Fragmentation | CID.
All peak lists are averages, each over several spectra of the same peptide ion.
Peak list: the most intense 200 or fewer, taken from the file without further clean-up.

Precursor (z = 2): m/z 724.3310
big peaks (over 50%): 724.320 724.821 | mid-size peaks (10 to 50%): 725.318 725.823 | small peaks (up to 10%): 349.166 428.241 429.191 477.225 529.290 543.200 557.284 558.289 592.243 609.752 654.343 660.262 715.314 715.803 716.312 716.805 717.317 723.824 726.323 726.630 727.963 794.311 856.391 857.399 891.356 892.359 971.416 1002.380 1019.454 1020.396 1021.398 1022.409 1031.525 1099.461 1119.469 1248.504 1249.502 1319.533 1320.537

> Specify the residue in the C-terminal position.
It is lysine (K).

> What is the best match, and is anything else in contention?
  KAEVEPSDDQSDK | 99%

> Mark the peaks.
y3 at 349.166; b4 at 428.241; internal-AEVE at 429.191; y4 at 477.225; a5 at 529.290; internal-PSDDQ at 543.200; b5 at 557.284; b5 M+1 at 558.289; y5 at 592.243; b6 at 654.343; y12^2+ at 660.262; prec-18^2+ at 715.314; prec-17^2+ at 715.803; prec-17^2+ M+1 at 716.312; prec-17^2+ M+2 at 716.805; prec-17^2+ M+3 at 717.317; prec^2+ at 724.320; prec^2+ M+1 at 724.821; prec^2+ M+2 at 725.318; prec^2+ M+3 at 725.823; y7 at 794.311; b8 at 856.391; b8 M+1 at 857.399; y8 at 891.356; y8 M+1 at 892.359; b9 at 971.416; y9-18 at 1002.380; y9 at 1020.396; y9 M+1 at 1021.398; y9 M+2 at 1022.409; b10 at 1099.461; y10 at 1119.469; y11 at 1248.504; y11 M+1 at 1249.502; y12 at 1319.533; y12 M+1 at 1320.537

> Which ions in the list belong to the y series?
y3, y4, y5, y7, y8, y9, y10, y11 and y12.

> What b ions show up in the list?
b4, b5, b6, b8, b9 and b10.

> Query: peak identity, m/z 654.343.
The ion at m/z 654.343 is b6, corresponding to the first 6 residues (KAEVEP), charge 1+.